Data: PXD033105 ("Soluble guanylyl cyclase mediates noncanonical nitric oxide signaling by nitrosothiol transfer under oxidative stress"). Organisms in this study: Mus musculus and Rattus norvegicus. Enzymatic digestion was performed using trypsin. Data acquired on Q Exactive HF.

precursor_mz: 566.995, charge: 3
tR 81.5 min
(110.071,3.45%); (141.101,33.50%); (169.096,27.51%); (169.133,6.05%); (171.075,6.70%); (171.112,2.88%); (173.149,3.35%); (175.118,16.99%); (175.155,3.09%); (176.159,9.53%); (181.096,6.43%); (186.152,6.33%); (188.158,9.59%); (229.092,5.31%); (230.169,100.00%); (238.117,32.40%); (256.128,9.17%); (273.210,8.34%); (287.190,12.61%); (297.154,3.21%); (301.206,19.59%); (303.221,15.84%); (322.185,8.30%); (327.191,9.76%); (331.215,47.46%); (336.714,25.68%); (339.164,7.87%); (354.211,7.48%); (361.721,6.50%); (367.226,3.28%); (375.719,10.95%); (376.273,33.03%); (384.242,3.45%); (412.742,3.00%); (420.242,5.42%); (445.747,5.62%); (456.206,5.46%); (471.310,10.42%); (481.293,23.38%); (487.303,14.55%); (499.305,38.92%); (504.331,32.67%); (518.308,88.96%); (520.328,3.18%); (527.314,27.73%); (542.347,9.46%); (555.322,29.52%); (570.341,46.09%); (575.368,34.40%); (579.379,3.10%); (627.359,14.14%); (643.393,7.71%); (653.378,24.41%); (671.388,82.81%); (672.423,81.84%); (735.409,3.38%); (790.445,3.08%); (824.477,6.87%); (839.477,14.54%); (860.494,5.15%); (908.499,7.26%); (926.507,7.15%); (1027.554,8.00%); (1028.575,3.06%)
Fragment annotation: y1 (376.273); y2 (504.331); y3 (575.368); y4 (672.423); y4 2+ (336.714); y6 (860.494); b1 (331.215); b3 (499.305); b4 (570.341); b5 (671.388); b7 (839.477); b8 (926.507); b9 (1027.554); y2-NH3 (487.303); b3-H2O (481.293); b5-H2O (653.378); b8-H2O (908.499); a1 (303.221); a3 (471.310); a4 (542.347); a5 (643.393); int(PA-CO) (141.101); int(PA) (169.096); int(PAS-H2O) (238.117); int(PAS) (256.128); int(PAQ) (297.154); tag ion (230.169)
Match: [+229.1629]-TPAATPASTPAQK[+229.1629]
ID confidence: confident
Modifications: a TMT 6/10/11-plex tag on the N-terminus and a TMT 6/10/11-plex tag on K13
Formula: C69[13C]8H129N17[15N]2O23
Theoretical neutral mass: 1697.9718 Da
Intensity explained: 67%
Source protein: DNA repair protein XRCC1 (Xrcc1, Q9ESZ0)
Position in protein: 281-293
Protein's organism: Rattus norvegicus
Precursor neutral mass: 1697.963 Da
Order not fixed by the main ion series: P2-A3, P6-A7